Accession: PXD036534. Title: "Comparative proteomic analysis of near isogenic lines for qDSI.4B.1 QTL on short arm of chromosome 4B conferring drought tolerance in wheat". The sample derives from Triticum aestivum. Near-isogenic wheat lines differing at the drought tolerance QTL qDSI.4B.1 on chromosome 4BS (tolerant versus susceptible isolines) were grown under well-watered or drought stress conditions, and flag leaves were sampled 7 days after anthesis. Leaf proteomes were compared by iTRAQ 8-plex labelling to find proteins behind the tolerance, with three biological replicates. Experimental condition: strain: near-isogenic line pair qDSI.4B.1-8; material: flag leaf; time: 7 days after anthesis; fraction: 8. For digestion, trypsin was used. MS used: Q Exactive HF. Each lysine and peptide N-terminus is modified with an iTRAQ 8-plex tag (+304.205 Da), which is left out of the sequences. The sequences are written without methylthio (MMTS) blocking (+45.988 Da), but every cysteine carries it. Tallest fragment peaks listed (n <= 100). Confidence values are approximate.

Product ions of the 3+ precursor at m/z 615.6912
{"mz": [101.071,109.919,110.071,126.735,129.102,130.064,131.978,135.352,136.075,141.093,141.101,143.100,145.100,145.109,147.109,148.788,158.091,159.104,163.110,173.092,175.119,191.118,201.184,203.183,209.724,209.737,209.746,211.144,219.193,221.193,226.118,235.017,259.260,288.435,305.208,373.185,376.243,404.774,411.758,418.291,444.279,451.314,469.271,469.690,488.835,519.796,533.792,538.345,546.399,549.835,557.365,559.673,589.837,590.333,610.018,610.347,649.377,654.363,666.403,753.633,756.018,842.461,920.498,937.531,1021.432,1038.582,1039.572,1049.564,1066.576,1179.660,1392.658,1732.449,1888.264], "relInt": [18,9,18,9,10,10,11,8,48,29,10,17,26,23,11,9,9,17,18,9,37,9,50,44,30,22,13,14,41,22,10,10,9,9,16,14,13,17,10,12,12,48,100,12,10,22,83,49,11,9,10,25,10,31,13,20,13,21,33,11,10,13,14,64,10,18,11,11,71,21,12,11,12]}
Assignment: RLTFDEIQSK (very high, 99%)
Mods: only the fixed ones; Precursor mass error: -5.4 ppm; Share of listed intensity explained: 41%; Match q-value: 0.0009
Peak labels: y1 (451.31) | y2 (538.35) | y3 (666.40) | b4^2 (411.76) | b5 (937.53) | b5^2 (469.27) | b6 (1066.58) | b6^2 (533.79) | b7 (1179.66) | b7^2 (590.33) | b8^2 (654.36) | y3-17 (649.38) | b2-17 (557.37) | a2 (546.40) | a6 (1038.58) | p-17^3 (610.02) | immonium Q (101.07) | p-17^3+i (610.35)